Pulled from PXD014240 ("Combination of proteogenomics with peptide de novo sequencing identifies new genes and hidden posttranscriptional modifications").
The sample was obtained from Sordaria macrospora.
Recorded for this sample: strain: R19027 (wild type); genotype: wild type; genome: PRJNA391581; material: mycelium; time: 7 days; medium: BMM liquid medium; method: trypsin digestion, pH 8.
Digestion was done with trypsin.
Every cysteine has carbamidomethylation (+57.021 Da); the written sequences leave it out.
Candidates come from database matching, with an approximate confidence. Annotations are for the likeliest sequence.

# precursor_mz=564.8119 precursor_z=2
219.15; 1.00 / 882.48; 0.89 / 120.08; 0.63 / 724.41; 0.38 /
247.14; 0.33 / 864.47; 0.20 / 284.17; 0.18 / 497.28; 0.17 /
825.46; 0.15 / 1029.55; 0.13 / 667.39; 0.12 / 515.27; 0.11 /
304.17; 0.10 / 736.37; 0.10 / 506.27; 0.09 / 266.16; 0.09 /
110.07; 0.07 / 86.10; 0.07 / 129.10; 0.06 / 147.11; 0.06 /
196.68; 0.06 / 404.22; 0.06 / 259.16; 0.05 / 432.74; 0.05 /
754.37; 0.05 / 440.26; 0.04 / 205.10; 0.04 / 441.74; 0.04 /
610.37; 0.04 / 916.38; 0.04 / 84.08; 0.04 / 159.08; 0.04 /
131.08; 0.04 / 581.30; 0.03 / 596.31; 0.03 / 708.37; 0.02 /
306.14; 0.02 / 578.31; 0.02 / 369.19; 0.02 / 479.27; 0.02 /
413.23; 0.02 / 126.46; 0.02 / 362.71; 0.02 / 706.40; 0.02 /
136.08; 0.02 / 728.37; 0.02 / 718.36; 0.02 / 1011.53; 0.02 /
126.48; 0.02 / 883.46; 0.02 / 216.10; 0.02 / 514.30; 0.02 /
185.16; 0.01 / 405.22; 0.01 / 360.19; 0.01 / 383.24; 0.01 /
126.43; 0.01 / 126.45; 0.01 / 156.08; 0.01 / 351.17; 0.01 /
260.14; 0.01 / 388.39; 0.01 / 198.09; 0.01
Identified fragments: [(219.15, "a2"), (882.48, "y10"), (120.08, "imm. F"), (724.41, "y8"), (247.14, "b2"), (864.47, "y10-H2O"), (284.17, "y2"), (497.28, "y5"), (825.46, "y9"), (1029.55, "y11"), (667.39, "y7"), (515.27, "y11^2"), (304.17, "b3"), (506.27, "y11-H2O^2"), (266.16, "y2-H2O"), (110.07, "imm. H"), (86.10, "imm. L/I"), (129.10, "y1-H2O"), (147.11, "y1"), (404.22, "y9-H2O^2"), (432.74, "y10-H2O^2"), (440.26, "y4"), (205.10, "int(FG)"), (441.74, "y10^2"), (610.37, "y6"), (84.08, "imm. K-NH3"), (159.08, "int(GT)"), (131.08, "int(GT-CO)"), (306.14, "int(FGT)"), (413.23, "y9^2"), (362.71, "y8^2"), (728.37, "b9-H2O"), (1011.53, "y11-H2O"), (216.10, "int(GTG)"), (405.22, "b4"), (383.24, "y3"), (198.09, "int(GTG-H2O)")]
Best match: VFGTGGLGGVHK
Probability correct: 0.99
Close rivals: none
PTMs: none
Formula: C51H81N15O14
Calculated monoisotopic mass: 1127.6087 Da
Mass error: +0.4 ppm
Explained intensity: 89%
Backbone bonds with an ion: 11 of 11
Protein match: Carbohydrate kinase PfkB domain-containing protein (SMACR_00402, A0A8S8ZP86)
Position in protein: 163-174
Protein's organism: Sordaria macrospora